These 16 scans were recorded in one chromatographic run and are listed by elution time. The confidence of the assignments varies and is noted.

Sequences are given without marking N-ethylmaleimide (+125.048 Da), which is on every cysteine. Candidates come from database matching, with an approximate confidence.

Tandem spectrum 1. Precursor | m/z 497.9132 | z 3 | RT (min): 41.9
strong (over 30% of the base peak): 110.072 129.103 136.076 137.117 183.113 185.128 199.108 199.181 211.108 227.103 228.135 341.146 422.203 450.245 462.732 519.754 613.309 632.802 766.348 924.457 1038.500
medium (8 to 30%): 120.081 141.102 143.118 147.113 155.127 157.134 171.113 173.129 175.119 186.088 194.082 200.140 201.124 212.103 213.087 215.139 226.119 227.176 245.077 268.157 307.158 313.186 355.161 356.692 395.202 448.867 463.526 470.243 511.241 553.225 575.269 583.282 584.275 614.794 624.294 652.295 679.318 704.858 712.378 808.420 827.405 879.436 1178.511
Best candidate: LNPENPDVYHQR(+10) (very high, 99%)
PTMs: a heavy SILAC label on R12
Molecular formula: C58[13C]6H96N16[15N]4O21
Calculated monoisotopic mass: 1490.7142 Da
What each peak is:
m/z 110.072: imm. H
m/z 136.076: imm. Y
m/z 185.128: y1
m/z 199.108: internal-PE-CO
m/z 200.140: a2
m/z 211.108: b2-NH3
m/z 212.103: internal-NP
m/z 213.087: internal-PD
m/z 227.103: internal-PE
m/z 228.135: b2
m/z 307.158: y4^2
m/z 313.186: y2
m/z 341.146: internal-NPE
m/z 356.692: y5^2
m/z 422.203: y10^3
m/z 450.245: y3
m/z 462.732: y7^2
m/z 511.241: y8-NH3^2
m/z 519.754: y8^2
m/z 553.225: internal-PENPD
m/z 575.269: y9-H2O^2
m/z 584.275: y9^2
m/z 613.309: y4
m/z 624.294: y10-NH3^2
m/z 632.802: y10^2
m/z 652.295: internal-PENPDV
m/z 712.378: y5
m/z 827.405: y6
m/z 924.457: y7
m/z 1038.500: y8

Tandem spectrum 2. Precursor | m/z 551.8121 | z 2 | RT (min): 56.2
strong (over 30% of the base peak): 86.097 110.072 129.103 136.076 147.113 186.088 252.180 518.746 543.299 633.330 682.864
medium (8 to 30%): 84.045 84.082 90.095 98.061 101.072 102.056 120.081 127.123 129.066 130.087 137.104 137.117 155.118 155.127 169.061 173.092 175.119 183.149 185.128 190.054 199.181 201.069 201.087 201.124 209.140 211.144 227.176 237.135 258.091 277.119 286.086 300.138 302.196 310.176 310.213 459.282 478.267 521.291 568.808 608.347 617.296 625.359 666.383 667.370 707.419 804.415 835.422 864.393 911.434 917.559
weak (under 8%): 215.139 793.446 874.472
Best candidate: (+26)-KLEEVPAYK (low, 45%); anything else (low, 55%)
What each peak is:
m/z 84.045: imm. E-H2O
m/z 84.082: imm. K-NH3
m/z 86.097: imm. L/I
m/z 102.056: imm. E
m/z 127.123: a1
m/z 129.103: y1-H2O
m/z 130.087: y1-NH3
m/z 136.076: imm. Y
m/z 147.113: y1
m/z 155.118: b1
m/z 310.176: y2
m/z 478.267: y4
m/z 543.299: prec-NH3^2
m/z 625.359: b5
m/z 793.446: b7
m/z 835.422: y7

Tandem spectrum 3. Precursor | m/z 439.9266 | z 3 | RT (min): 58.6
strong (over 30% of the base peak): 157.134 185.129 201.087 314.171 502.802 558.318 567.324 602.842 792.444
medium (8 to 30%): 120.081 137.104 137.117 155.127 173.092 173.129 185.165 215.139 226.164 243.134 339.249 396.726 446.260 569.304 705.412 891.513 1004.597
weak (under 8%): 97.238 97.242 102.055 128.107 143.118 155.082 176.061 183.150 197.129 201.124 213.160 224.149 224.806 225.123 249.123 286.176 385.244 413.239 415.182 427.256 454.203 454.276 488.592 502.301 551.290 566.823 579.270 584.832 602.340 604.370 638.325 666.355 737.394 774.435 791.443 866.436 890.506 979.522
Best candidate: LAELVSK(+8)DDLAK(+8) (very high, 99%)
PTMs: a heavy SILAC label on K7 and a heavy SILAC label on K12
Molecular formula: C45[13C]12H100N10[15N]4O20
Calculated monoisotopic mass: 1316.7522 Da
What each peak is:
m/z 102.055: imm. E
m/z 137.117: y1-H2O
m/z 155.127: y1
m/z 157.134: a2
m/z 173.092: internal-AE-CO
m/z 185.129: b2
m/z 185.165: internal-LV-CO
m/z 201.087: internal-AE
m/z 213.160: internal-LV
m/z 215.139: internal-EL-CO
m/z 224.149: internal-SK(+8)
m/z 225.123: internal-EL-H2O
m/z 226.164: y2
m/z 243.134: internal-EL
m/z 286.176: a3
m/z 314.171: b3
m/z 339.249: y3
m/z 396.726: y7^2
m/z 413.239: internal-AELV
m/z 415.182: internal-DDLA
m/z 427.256: b4
m/z 446.260: y8^2
m/z 454.203: internal-SK(+8)DD
m/z 454.276: y4
m/z 502.802: y9^2
m/z 551.290: y5-H2O
m/z 558.318: y10-H2O^2
m/z 567.324: y10^2
m/z 569.304: y5
m/z 602.842: y11^2
m/z 705.412: y6
m/z 774.435: y7-H2O
m/z 792.444: y7
m/z 891.513: y8
m/z 979.522: b9
m/z 1004.597: y9

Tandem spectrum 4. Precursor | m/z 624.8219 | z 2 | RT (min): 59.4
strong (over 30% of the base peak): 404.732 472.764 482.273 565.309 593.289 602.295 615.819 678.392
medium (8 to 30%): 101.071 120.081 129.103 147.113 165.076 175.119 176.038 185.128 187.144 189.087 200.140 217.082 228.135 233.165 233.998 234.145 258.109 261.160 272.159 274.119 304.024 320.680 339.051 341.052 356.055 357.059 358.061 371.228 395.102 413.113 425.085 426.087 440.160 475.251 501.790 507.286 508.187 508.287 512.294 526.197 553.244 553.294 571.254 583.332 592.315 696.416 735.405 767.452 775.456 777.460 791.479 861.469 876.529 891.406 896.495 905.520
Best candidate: FGM(ox)EAIASLHR picked at isotope +1 (moderate, 80%); anything else (very low, 20%)
What each peak is:
m/z 120.081: imm. F
m/z 175.119: y1
m/z 512.294: y4
m/z 583.332: y5
m/z 592.315: prec-CH4SO^2
m/z 696.416: y6
m/z 767.452: y7
m/z 896.495: y8

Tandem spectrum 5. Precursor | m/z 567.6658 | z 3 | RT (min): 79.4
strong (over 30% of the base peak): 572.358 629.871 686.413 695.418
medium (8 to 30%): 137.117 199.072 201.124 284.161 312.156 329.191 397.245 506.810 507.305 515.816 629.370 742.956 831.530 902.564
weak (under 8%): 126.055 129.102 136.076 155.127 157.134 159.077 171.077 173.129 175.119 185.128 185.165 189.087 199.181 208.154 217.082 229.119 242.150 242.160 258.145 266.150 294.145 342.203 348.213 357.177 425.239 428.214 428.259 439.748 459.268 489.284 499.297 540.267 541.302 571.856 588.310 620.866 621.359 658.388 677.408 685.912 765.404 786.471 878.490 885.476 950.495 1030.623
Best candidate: ESIIDIQAK(+8)PVAVSSK(+8) (very high, 99%)
PTMs: a heavy SILAC label on K9 and a heavy SILAC label on K16
Molecular formula: C62[13C]12H129N15[15N]4O25
Calculated monoisotopic mass: 1699.9691 Da
What each peak is:
m/z 137.117: y1-H2O
m/z 155.127: y1
m/z 173.129: internal-SI-CO
m/z 189.087: a2
m/z 199.072: b2-H2O
m/z 201.124: internal-SI
m/z 208.154: internal-AK(+8)
m/z 217.082: b2
m/z 229.119: internal-ID
m/z 242.150: internal-IQ
m/z 242.160: y2
m/z 258.145: internal-AVS
m/z 312.156: b3-H2O
m/z 329.191: y3
m/z 342.203: internal-IID
m/z 348.213: y7^2
m/z 357.177: internal-DIQ
m/z 425.239: b4-H2O
m/z 428.214: internal-DIQA
m/z 428.259: y4
m/z 499.297: y5
m/z 506.810: y10-H2O^2
m/z 507.305: y10-NH3^2
m/z 515.816: y10^2
m/z 540.267: b5-H2O
m/z 541.302: internal-PVAVSS
m/z 572.358: y11^2
m/z 620.866: y12-H2O^2
m/z 621.359: y12-NH3^2
m/z 629.871: y12^2
m/z 677.408: y7-H2O
m/z 686.413: y13^2
m/z 695.418: y7
m/z 742.956: y14^2
m/z 786.471: y15^2
m/z 831.530: y8
m/z 902.564: y9
m/z 1030.623: y10

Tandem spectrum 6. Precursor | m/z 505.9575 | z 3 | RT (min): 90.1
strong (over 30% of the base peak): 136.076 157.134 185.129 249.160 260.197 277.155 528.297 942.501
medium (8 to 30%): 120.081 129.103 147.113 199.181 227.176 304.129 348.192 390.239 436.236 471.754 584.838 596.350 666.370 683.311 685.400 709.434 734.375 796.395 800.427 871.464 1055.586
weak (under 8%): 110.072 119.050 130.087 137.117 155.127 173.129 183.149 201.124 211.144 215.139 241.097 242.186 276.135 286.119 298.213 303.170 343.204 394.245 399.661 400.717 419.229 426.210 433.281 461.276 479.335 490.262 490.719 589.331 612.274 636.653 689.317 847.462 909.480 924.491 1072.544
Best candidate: ALYLIAAN(deam)GRPDIK (very high, 99%)
PTMs: deamidation on N8
Molecular formula: C69H114N18O20
Calculated monoisotopic mass: 1514.8457 Da
What each peak is:
m/z 129.103: y1-H2O
m/z 130.087: y1-NH3
m/z 136.076: imm. Y
m/z 147.113: y1
m/z 157.134: a2
m/z 185.129: b2
m/z 199.181: internal-LI-CO
m/z 227.176: internal-LI
m/z 242.186: y2-H2O
m/z 249.160: internal-LY-CO
m/z 260.197: y2
m/z 277.155: internal-LY
m/z 298.213: internal-LIA
m/z 343.204: y6^2
m/z 348.192: b3
m/z 390.239: internal-LYL
m/z 400.717: y7^2
m/z 426.210: internal-N(deam)GRP
m/z 433.281: a4
m/z 436.236: y8^2
m/z 461.276: b4
m/z 471.754: y9^2
m/z 528.297: y10^2
m/z 584.838: y11^2
m/z 666.370: y12^2
m/z 685.400: y6
m/z 800.427: y7
m/z 871.464: y8
m/z 924.491: y9-H2O
m/z 942.501: y9
m/z 1055.586: y10

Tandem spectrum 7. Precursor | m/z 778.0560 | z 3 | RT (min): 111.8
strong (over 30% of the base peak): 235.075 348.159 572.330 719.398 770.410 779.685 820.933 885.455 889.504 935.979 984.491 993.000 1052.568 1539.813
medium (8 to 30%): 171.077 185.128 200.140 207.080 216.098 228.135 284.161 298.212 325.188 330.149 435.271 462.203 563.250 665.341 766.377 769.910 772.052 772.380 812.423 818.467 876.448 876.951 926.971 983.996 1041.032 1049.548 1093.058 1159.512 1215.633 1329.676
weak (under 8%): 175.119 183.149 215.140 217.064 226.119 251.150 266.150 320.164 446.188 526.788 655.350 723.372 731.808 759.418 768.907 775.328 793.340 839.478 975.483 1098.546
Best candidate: M(ox)SLNTETPLNYYAVFHHLR(+10) (very high, 99%)
PTMs: oxidation on M1 and a heavy SILAC label on R19
Molecular formula: C99[13C]6H156N24[15N]4O30S
Calculated monoisotopic mass: 2331.1346 Da
What each peak is:
m/z 171.077: b2-CH4SO
m/z 185.128: y1
m/z 200.140: internal-LN-CO
m/z 207.080: a2
m/z 216.098: internal-NT
m/z 217.064: b2-H2O
m/z 228.135: internal-LN
m/z 235.075: b2
m/z 251.150: internal-HL
m/z 284.161: b3-CH4SO
m/z 298.212: y2
m/z 320.164: a3
m/z 325.188: internal-PLN
m/z 330.149: b3-H2O
m/z 348.159: b3
m/z 435.271: y3
m/z 446.188: internal-NTET
m/z 462.203: b4
m/z 526.788: y8^2
m/z 563.250: b5
m/z 572.330: y4
m/z 665.341: y10^2
m/z 719.398: y5
m/z 770.410: y12^2
m/z 772.052: prec-H2O^3
m/z 772.380: prec-NH3^3
m/z 775.328: b7-H2O
m/z 793.340: b7
m/z 812.423: y13-NH3^2
m/z 818.467: y6
m/z 820.933: y13^2
m/z 876.448: y14-H2O^2
m/z 876.951: y14-H2O^2+i
m/z 885.455: y14^2
m/z 889.504: y7
m/z 926.971: y15-H2O^2
m/z 935.979: y15^2
m/z 983.996: y16-H2O^2
m/z 984.491: y16-NH3^2
m/z 993.000: y16^2
m/z 1041.032: y17-NH3^2
m/z 1049.548: y17^2
m/z 1052.568: y8
m/z 1093.058: y18^2
m/z 1215.633: y9
m/z 1329.676: y10
m/z 1539.813: y12

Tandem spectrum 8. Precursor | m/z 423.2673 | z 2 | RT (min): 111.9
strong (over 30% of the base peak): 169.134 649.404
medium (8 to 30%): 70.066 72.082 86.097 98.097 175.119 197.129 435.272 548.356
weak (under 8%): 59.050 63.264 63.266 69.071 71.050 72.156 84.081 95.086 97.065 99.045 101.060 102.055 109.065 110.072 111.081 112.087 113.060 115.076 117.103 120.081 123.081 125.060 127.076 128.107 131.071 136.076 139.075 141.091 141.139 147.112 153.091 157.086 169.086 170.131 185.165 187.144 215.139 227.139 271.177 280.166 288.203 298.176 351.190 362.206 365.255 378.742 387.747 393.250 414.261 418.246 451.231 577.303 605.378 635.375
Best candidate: (+26)-AVTIFLR (moderate, 75%); anything else (very low, 25%)
What each peak is:
m/z 70.066: a1
m/z 72.082: imm. V
m/z 86.097: imm. L/I
m/z 112.087: imm. R-NH3
m/z 120.081: imm. F
m/z 169.134: a2
m/z 175.119: y1
m/z 187.144: internal-TI-CO
m/z 197.129: b2
m/z 215.139: internal-TI
m/z 271.177: y2-NH3
m/z 280.166: b3-H2O
m/z 288.203: y2
m/z 298.176: b3
m/z 362.206: internal-TIF
m/z 393.250: b4-H2O
m/z 414.261: prec-H2O^2
m/z 418.246: y3-NH3
m/z 435.272: y3
m/z 548.356: y4
m/z 649.404: y5

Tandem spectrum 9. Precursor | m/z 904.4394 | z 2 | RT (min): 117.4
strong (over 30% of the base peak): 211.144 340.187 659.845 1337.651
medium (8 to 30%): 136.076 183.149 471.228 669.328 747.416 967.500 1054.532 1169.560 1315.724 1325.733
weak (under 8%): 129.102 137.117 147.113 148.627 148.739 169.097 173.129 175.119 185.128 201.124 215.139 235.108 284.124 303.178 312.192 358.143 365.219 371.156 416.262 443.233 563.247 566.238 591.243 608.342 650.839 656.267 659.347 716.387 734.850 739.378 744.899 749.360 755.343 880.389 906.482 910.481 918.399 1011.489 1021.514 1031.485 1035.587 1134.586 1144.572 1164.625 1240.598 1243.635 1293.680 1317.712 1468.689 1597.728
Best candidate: (+26)-LAEMPADSGYPAYLGAR (high, 85%); anything else (very low, 15%)
PTMs: an acetaldehyde adduct on the N-terminus
Calculated monoisotopic mass: 1806.8611 Da
What each peak is:
m/z 136.076: imm. Y
m/z 169.097: internal-PA
m/z 175.119: y1
m/z 183.149: a2
m/z 211.144: b2
m/z 235.108: internal-AY
m/z 284.124: internal-PAD
m/z 303.178: y3
m/z 312.192: a3
m/z 340.187: b3
m/z 358.143: internal-EMP
m/z 371.156: internal-PADS
m/z 416.262: y4
m/z 443.233: a4
m/z 471.228: b4
m/z 591.243: internal-PADSGY
m/z 669.328: y13^2
m/z 734.850: y14^2
m/z 747.416: y7
m/z 880.389: b9-H2O
m/z 910.481: y8
m/z 967.500: y9
m/z 1054.532: y10
m/z 1169.560: y11
m/z 1240.598: y12
m/z 1337.651: y13
m/z 1468.689: y14
m/z 1597.728: y15

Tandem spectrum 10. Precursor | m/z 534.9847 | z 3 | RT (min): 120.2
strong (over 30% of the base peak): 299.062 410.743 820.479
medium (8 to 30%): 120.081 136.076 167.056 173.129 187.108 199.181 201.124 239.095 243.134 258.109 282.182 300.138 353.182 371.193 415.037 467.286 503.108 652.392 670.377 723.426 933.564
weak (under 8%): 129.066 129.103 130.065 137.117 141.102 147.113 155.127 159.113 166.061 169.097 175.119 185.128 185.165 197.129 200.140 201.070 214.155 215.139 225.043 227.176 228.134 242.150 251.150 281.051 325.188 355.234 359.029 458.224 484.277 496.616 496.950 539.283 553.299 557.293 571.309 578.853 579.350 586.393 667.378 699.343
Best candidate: VSIQQ(deam)IIPAGGLHIR (low, 60%); VSIQ(deam)QIIPAGGLHIR (low, 40%)
These differ only in where the modification sits.
What each peak is for the first candidate:
m/z 129.066: internal-AG
m/z 159.113: a2
m/z 169.097: b2-H2O
m/z 173.129: internal-SI-CO
m/z 175.119: y1
m/z 187.108: b2
m/z 199.181: internal-II-CO
m/z 201.124: internal-SI
m/z 214.155: internal-IQ-CO
m/z 215.139: internal-Q(deam)I-CO
m/z 227.176: internal-II
m/z 228.134: internal-GGL
m/z 242.150: internal-IQ
m/z 243.134: internal-Q(deam)I
m/z 251.150: internal-LH
m/z 258.109: internal-QQ(deam)
m/z 282.182: b3-H2O
m/z 371.193: internal-IQQ(deam)
m/z 410.743: y8^2
m/z 458.224: internal-SIQQ(deam)
m/z 467.286: y9^2
m/z 484.277: internal-IQQ(deam)I
m/z 539.283: b5-H2O
m/z 557.293: b5
m/z 652.392: y6
m/z 670.377: b6
m/z 723.426: y7
m/z 820.479: y8
m/z 933.564: y9

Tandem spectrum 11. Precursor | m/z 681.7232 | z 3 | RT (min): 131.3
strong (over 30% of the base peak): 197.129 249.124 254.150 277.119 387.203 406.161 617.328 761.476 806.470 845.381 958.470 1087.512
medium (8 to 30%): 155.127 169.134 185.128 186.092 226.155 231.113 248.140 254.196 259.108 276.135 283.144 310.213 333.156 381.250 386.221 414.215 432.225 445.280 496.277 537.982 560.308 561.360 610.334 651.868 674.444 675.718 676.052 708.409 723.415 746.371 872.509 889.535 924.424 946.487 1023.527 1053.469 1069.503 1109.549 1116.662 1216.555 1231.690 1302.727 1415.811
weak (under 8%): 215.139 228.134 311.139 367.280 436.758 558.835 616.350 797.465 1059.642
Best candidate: QFGVPVIADGGIQSIGHIVK(+8) (very high, 99%)
PTMs: a heavy SILAC label on K20
Molecular formula: C87[13C]6H151N23[15N]2O26
Calculated monoisotopic mass: 2042.1404 Da
What each peak is:
m/z 155.127: y1
m/z 169.134: internal-VP-CO
m/z 185.128: internal-IA
m/z 197.129: internal-VP
m/z 228.134: internal-GGI
m/z 248.140: a2
m/z 254.150: internal-GVP
m/z 254.196: y2
m/z 259.108: b2-NH3
m/z 276.135: b2
m/z 310.213: internal-PVI
m/z 333.156: b3
m/z 367.280: y3
m/z 381.250: internal-PVIA
m/z 414.215: b4-H2O
m/z 432.225: b4
m/z 436.758: y8-NH3^2
m/z 496.277: internal-PVIAD
m/z 558.835: y11^2
m/z 561.360: y5
m/z 610.334: b6-H2O
m/z 616.350: y12^2
m/z 651.868: y13^2
m/z 674.444: y6
m/z 675.718: prec-H2O^3
m/z 676.052: prec-NH3^3
m/z 708.409: y14^2
m/z 723.415: b7-H2O
m/z 761.476: y7
m/z 797.465: y16-H2O^2
m/z 806.470: y16^2
m/z 872.509: y8-NH3
m/z 889.535: y8
m/z 1023.527: b11-H2O
m/z 1059.642: y10
m/z 1116.662: y11
m/z 1231.690: y12
m/z 1302.727: y13
m/z 1415.811: y14

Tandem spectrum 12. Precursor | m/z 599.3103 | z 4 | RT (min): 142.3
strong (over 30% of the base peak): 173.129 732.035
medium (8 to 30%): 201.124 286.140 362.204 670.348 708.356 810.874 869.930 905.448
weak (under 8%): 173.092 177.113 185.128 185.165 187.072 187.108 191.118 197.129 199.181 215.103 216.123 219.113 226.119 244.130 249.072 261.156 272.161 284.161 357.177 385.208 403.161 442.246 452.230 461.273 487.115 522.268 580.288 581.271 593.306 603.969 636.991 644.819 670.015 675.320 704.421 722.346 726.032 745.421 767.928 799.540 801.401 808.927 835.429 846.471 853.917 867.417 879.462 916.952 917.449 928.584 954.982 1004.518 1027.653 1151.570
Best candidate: SLADVVAHEIAHSW(diox)TGNLVTNK (high, 85%); anything else (very low, 15%)
PTMs: dioxidation on W14
Molecular formula: C104H164N30O35
Calculated monoisotopic mass: 2393.1975 Da
What each peak is:
m/z 173.092: y3-NH3^2
m/z 173.129: a2
m/z 185.128: internal-LA
m/z 187.072: internal-AD
m/z 187.108: internal-DV-CO
m/z 201.124: b2
m/z 215.103: internal-DV
m/z 244.130: y2-NH3
m/z 261.156: y2
m/z 272.161: b3
m/z 286.140: internal-ADV
m/z 362.204: y3
m/z 385.208: internal-ADVV
m/z 461.273: y4
m/z 580.288: y15^3
m/z 603.969: y16^3
m/z 636.991: y17^3
m/z 644.819: y11^2
m/z 670.015: y18^3
m/z 670.348: y18^3+i
m/z 708.356: y19^3
m/z 732.035: y20^3
m/z 745.421: y7
m/z 801.401: y14^2
m/z 846.471: y8
m/z 853.917: b16^2
m/z 869.930: y15^2
m/z 905.448: y16^2
m/z 954.982: y17^2
m/z 1004.518: y18^2
m/z 1151.570: y10

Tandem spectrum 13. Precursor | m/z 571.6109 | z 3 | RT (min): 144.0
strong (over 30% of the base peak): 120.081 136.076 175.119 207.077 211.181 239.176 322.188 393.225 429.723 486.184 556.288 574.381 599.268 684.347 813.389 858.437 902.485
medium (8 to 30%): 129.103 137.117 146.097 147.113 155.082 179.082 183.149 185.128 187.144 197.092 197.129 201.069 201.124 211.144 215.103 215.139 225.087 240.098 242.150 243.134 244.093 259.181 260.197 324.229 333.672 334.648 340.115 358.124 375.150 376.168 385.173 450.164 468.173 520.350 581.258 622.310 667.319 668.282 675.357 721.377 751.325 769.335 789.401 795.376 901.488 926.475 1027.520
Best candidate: (ac)-EADQLSTLEQYAFR (moderate, 80%); anything else (very low, 20%)
What each peak is:
m/z 120.081: imm. F
m/z 136.076: imm. Y
m/z 175.119: y1
m/z 187.144: internal-TL-CO
m/z 197.129: internal-TL-H2O
m/z 201.124: internal-LS
m/z 215.103: a2
m/z 215.139: internal-TL
m/z 225.087: b2-H2O
m/z 242.150: internal-QL
m/z 243.134: internal-LE
m/z 244.093: internal-DQ
m/z 322.188: y2
m/z 340.115: b3-H2O
m/z 358.124: b3
m/z 393.225: y3
m/z 468.173: b4-H2O
m/z 486.184: b4
m/z 556.288: y4
m/z 581.258: b5-H2O
m/z 599.268: b5
m/z 667.319: y5-NH3
m/z 684.347: y5
m/z 769.335: b7-H2O
m/z 795.376: y6-H2O
m/z 813.389: y6
m/z 926.475: y7
m/z 1027.520: y8

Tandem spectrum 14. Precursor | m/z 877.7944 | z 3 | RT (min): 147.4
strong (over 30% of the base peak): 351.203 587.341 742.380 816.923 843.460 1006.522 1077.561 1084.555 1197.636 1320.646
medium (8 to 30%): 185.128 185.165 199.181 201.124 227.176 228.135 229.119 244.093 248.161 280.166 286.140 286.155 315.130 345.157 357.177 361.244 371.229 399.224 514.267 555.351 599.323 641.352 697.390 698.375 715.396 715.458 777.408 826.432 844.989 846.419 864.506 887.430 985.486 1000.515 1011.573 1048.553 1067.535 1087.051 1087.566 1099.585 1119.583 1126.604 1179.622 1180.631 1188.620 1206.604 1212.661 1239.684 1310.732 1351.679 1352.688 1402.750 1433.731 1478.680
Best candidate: LGDILETNEVLLNEAYQQPELTK picked at isotope +1 (very high, 99%)
PTMs: none
Molecular formula: C116H188N28O41
Calculated monoisotopic mass: 2629.3487 Da
What each peak is:
m/z 199.181: internal-IL-CO
m/z 201.124: internal-DI-CO
m/z 227.176: internal-IL
m/z 228.135: internal-LN
m/z 229.119: internal-DI
m/z 244.093: internal-NE
m/z 248.161: y2
m/z 286.140: b3
m/z 315.130: internal-NEA
m/z 357.177: internal-LNE
m/z 361.244: y3
m/z 371.229: a4
m/z 399.224: b4
m/z 587.341: y5
m/z 641.352: b6
m/z 697.390: y6-H2O
m/z 698.375: y6-NH3
m/z 715.396: y6
m/z 826.432: y7-NH3
m/z 843.460: y7
m/z 985.486: b9
m/z 1006.522: y8
m/z 1067.535: b10-NH3
m/z 1077.561: y9
m/z 1084.555: b10
m/z 1179.622: b11-H2O
m/z 1180.631: b11-H2O+i
m/z 1197.636: b11
m/z 1206.604: y10
m/z 1310.732: b12
m/z 1320.646: y11
m/z 1433.731: y12

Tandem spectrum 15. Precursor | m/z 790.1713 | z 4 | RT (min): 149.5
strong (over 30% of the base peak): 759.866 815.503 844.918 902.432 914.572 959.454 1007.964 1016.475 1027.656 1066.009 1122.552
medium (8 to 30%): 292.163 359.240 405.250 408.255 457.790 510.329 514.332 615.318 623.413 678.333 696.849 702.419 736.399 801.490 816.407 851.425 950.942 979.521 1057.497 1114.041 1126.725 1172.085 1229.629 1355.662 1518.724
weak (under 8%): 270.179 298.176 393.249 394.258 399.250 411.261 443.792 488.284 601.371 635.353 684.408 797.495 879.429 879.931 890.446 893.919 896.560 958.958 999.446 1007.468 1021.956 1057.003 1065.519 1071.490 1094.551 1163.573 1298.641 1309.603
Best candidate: YKLPVTIVIVNNN(deam)GIYGGFDKDTFEAIR (very high, 98%)
PTMs: deamidation on N13
Molecular formula: C146H225N35O43
Calculated monoisotopic mass: 3156.6496 Da
What each peak is:
m/z 292.163: b2
m/z 298.176: internal-PVT
m/z 359.240: y3
m/z 399.250: b7-H2O^2
m/z 405.250: b3
m/z 408.255: b7^2
m/z 411.261: internal-LPVT
m/z 457.790: b8^2
m/z 488.284: y4
m/z 510.329: internal-PVTIV
m/z 514.332: b9^2
m/z 601.371: b5
m/z 623.413: internal-PVTIVI
m/z 635.353: y5
m/z 678.333: y12^2
m/z 684.408: b6-H2O
m/z 702.419: b6
m/z 736.399: y6
m/z 759.866: y13^2
m/z 797.495: b7-H2O
m/z 815.503: b7
m/z 816.407: y14^2
m/z 844.918: y15^2
m/z 851.425: y7
m/z 893.919: y16-NH3^2
m/z 896.560: b8-H2O
m/z 902.432: y16^2
m/z 914.572: b8
m/z 950.942: y17-NH3^2
m/z 959.454: y17^2
m/z 979.521: y8
m/z 1007.468: y18-H2O^2
m/z 1007.964: y18-NH3^2
m/z 1016.475: y18^2
m/z 1027.656: b9
m/z 1057.003: y19-H2O^2
m/z 1057.497: y19-NH3^2
m/z 1066.009: y19^2
m/z 1094.551: y9
m/z 1114.041: y20-NH3^2
m/z 1122.552: y20^2
m/z 1126.725: b10
m/z 1163.573: y21-NH3^2
m/z 1172.085: y21^2
m/z 1298.641: y11
m/z 1355.662: y12
m/z 1518.724: y13

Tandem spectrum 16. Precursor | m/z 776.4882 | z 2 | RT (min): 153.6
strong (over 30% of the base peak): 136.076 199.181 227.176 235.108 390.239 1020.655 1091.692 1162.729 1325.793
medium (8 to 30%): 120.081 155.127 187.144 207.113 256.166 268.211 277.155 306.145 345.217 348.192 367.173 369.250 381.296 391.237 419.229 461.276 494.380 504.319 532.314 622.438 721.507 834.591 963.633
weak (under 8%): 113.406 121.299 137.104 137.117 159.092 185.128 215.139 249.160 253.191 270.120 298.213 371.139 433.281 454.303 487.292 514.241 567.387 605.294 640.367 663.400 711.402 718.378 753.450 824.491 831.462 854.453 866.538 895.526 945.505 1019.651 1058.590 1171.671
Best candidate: ILYAAGELVQLLIK(+8) (very high, 99%)
PTMs: a heavy SILAC label on K14
Molecular formula: C68[13C]6H126N14[15N]2O19
Calculated monoisotopic mass: 1550.9527 Da
What each peak is:
m/z 136.076: imm. Y
m/z 137.117: y1-H2O
m/z 155.127: y1
m/z 199.181: a2
m/z 207.113: internal-YA-CO
m/z 227.176: b2
m/z 235.108: internal-YA
m/z 249.160: internal-LY-CO
m/z 268.211: y2
m/z 277.155: internal-LY
m/z 306.145: internal-YAA
m/z 348.192: internal-LYA
m/z 381.296: y3
m/z 390.239: b3
m/z 419.229: internal-LYAA
m/z 433.281: a4
m/z 454.303: internal-LVQL
m/z 461.276: b4
m/z 494.380: y4
m/z 504.319: a5
m/z 532.314: b5
m/z 622.438: y5
m/z 663.400: y12^2
m/z 718.378: b7
m/z 721.507: y6
m/z 831.462: b8
m/z 834.591: y7
m/z 963.633: y8
m/z 1020.655: y9
m/z 1058.590: b10
m/z 1091.692: y10
m/z 1162.729: y11
m/z 1171.671: b11
m/z 1325.793: y12

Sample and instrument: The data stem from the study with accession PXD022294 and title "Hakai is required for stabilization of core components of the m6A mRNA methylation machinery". The sample was prepared from Drosophila melanogaster. Conditions of this sample: strain: S2R+; material: cells; silac mix: Hakai knockdown (heavy) vs lacZ control knockdown (light), forward. Proteolysis: trypsin. The peptide ions were fragmented by HCD; the mass spectrometer was Q Exactive Plus.